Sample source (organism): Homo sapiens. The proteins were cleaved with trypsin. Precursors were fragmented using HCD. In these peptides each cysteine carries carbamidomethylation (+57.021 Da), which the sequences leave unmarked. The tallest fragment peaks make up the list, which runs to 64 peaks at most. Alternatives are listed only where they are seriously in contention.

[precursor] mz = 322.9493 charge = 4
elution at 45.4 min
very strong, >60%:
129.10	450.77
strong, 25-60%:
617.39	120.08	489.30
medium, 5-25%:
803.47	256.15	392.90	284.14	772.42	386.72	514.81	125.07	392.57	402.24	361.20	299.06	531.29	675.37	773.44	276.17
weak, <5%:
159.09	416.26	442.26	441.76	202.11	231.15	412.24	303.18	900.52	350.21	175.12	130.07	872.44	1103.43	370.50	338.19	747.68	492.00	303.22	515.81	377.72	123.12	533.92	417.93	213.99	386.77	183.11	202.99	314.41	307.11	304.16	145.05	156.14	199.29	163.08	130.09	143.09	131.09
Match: IFKPWKWRK (prob. 99%)
Theoretical neutral mass: 1287.7604 Da; Mass error: +5.9 ppm; Share of listed intensity explained: 72%; Precursor neutral mass: 1287.768 Da; Order not fixed by the main ion series: R8-K9
Ion assignments:
120.08: F immonium
129.10: y(1)-H2O
130.09: y(1)-NH3
159.09: W immonium
256.15: int PW-CO
276.17: int FK
284.14: int PW
303.22: y(2)
392.57: y(8)+++
402.24: y(5)++
412.24: int KPW
442.26: y(6)-NH3++
450.77: y(6)++
489.30: y(3)
514.81: y(7)++
617.39: y(4)
803.47: y(5)
900.52: y(6)